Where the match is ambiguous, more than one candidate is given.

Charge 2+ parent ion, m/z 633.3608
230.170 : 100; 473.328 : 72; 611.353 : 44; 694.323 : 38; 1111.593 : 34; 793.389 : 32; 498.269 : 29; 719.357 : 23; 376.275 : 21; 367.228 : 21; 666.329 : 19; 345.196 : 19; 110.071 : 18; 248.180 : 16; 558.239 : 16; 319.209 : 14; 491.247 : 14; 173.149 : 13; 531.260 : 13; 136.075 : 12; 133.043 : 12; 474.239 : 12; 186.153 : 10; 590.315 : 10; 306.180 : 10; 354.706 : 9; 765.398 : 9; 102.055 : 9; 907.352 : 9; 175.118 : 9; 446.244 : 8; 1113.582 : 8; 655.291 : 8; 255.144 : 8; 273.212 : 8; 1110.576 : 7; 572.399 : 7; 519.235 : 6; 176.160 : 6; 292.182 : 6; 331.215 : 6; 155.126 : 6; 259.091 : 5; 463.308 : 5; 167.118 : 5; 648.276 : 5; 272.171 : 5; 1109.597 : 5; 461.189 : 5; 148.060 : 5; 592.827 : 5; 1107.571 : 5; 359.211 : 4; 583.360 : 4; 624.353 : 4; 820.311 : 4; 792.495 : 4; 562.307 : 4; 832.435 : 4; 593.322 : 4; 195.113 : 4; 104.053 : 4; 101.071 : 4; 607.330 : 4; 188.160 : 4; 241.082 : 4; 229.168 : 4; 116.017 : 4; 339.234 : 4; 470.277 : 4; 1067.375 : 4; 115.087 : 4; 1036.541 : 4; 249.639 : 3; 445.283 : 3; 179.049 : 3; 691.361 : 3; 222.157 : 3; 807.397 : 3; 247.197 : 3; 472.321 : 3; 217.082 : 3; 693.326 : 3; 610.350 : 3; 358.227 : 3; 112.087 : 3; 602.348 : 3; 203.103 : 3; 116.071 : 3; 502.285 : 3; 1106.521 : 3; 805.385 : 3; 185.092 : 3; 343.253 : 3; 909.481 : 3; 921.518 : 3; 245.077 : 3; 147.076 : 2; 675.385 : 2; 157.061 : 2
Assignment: (+229.16)-DEGYVPK(+229.16)
ID confidence: very high
Next best: none
Elemental formula: C52[13C]8H94N10[15N]2O17; Calculated monoisotopic mass: 1264.7069 Da; Explained intensity: 39%; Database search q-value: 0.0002; Source protein: Albumin (ALB, P35747); Species: Equus caballus; Measured neutral mass: 1264.707 Da; Peptide ends: one end was not made by the enzyme; Residues the ladder does not order: none
Labelled peaks: 230.170 (intact tag) | 473.328 (y2) | 694.323 (b4) | 793.389 (b5) | 376.275 (y1) | 666.329 (a4) | 345.196 (b1) | 531.260 (b3) | 136.075 (imm(Y)) | 474.239 (b2) | 765.398 (a5) | 102.055 (imm(E)) | 446.244 (a2) | 572.399 (y3) | 624.353 (parent-H2O^2) | 921.518 (y6)

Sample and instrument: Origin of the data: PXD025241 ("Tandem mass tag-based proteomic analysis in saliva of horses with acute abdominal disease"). The sample under study is from Equus caballus. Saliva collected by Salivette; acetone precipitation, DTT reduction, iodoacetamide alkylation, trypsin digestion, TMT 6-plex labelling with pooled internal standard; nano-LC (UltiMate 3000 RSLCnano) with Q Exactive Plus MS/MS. Conditions of this sample: material: saliva; mixed conditions: acute abdominal disease and healthy horses with pooled internal standard. Proteolysis: trypsin. Spectra from Q Exactive Plus.